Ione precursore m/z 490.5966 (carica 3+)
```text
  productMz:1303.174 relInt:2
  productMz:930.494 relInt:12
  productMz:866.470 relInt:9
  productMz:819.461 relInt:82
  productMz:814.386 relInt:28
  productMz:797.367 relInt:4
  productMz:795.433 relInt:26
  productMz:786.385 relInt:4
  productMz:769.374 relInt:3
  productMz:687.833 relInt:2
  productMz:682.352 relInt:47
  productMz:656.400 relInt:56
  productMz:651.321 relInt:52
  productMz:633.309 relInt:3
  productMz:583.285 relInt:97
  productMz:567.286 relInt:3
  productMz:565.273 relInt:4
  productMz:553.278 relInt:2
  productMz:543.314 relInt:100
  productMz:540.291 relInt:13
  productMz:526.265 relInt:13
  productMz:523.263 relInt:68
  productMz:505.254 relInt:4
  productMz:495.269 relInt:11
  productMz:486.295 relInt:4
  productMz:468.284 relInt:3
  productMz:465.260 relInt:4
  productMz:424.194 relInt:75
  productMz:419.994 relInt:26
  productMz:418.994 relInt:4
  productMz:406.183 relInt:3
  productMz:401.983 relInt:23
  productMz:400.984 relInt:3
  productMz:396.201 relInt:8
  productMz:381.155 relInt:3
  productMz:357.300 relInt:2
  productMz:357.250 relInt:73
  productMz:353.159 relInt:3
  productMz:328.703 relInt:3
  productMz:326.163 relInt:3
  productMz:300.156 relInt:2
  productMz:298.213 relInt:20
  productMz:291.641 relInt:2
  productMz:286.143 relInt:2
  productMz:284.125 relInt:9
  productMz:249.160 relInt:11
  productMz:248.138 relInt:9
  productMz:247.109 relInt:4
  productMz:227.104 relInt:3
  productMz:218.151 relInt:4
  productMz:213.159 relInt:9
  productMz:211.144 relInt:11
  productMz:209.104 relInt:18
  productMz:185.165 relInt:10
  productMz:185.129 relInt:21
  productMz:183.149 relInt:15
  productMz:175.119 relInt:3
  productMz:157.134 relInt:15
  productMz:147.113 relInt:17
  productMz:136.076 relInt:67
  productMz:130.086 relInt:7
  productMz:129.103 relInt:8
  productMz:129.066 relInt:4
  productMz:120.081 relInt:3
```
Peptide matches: {"AHSGAVQYLGEPIK": "99%"}
Mods: none
Formula: C66H104N18O20
Calculated monoisotopic mass: 1468.7674 Da
Share of listed intensity explained: 66%
From protein: Uncharacterized protein LOC113493005 (LOC113493005, A0A7E5VE35)
Protein positions: 49-62
Assigned peaks: 543.314 (y5), 819.461 (y7), 424.194 (b5), 357.250 (y3), 523.263 (b6), 136.076 (Imm-Y), 656.400 (y6), 651.321 (b7), 814.386 (b8), 209.104 (b2), 147.113 (y1), 183.149 (internal PI-CO), 930.494 (y8-NH3), 495.269 (a6), 211.144 (internal PI), 284.125 (internal GEP), 129.103 (y1-H2O), 396.201 (a5), 130.086 (y1-NH3), 505.254 (b6-H2O), 486.295 (y4), 129.066 (internal GA), 797.367 (b8-NH3), 786.385 (a8), 465.260 (y8-H2O^2), 406.183 (b5-H2O), 633.309 (b7-H2O), 353.159 (b4), 326.163 (b7^2), 328.703 (y6^2), 468.284 (y4-H2O), 227.104 (internal EP), 300.156 (internal LGE)

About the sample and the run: Species in the dataset: Spodoptera frugiperda and Trichoplusia ni. Conditions of this sample: strain: High Five; material: cells; extract: tryptic peptides, high pH reversed-phase prefractionated; method: MaxQuant Andromeda peak list, HCD FTMS. The digesting enzyme was trypsin. Charge deconvolution was applied to those fragments whose charge was readable.